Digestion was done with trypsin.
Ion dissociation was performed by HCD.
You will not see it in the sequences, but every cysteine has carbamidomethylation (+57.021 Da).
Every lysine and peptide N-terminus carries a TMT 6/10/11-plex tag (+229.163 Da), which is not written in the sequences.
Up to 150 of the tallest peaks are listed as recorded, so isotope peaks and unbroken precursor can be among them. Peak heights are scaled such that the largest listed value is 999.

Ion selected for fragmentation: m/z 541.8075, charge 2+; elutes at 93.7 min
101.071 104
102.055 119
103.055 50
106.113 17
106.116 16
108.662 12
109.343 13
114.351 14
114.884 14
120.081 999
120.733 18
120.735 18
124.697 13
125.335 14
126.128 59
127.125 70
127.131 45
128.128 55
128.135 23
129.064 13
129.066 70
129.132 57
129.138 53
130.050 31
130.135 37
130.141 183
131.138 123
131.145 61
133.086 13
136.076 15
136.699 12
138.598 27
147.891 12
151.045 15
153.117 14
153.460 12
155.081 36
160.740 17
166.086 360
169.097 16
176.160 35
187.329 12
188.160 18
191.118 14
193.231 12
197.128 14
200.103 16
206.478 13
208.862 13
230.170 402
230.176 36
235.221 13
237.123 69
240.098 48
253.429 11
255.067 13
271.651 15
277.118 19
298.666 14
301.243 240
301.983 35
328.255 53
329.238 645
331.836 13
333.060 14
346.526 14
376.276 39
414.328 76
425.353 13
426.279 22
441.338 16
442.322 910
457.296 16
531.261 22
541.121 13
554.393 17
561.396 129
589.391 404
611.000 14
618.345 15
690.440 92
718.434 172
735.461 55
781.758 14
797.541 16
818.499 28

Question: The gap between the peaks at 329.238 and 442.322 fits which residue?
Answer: Measured gap 113.084 versus residue mass 113.084: a match to leucine or isoleucine (L/I).

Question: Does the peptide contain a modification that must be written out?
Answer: No modifications to list.

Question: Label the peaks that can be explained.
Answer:
Q immonium: 101.071
E immonium: 102.055
F immonium: 120.081
reporter ion: 126.128
reporter ion: 127.125
reporter ion: 127.131
reporter ion: 128.128
reporter ion: 128.135
reporter ion: 129.132
reporter ion: 129.138
reporter ion: 130.135
reporter ion: 130.141
reporter ion: 131.138
reporter ion: 131.145
y(1): 166.086
int QA: 200.103
intact tag: 230.170
y(2): 237.123
int FE: 277.118
a(1): 301.243
b(1): 329.238
a(2): 414.328
b(2): 442.322
a(3): 561.396
b(3): 589.391
a(4): 690.440
b(4): 718.434

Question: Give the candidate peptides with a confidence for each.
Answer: VLFEQAF (confidence 95%)

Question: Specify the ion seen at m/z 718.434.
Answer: The ion b(4) gives the peak at m/z 718.434; it corresponds to the first 4 residues (VLFE), charge 1+.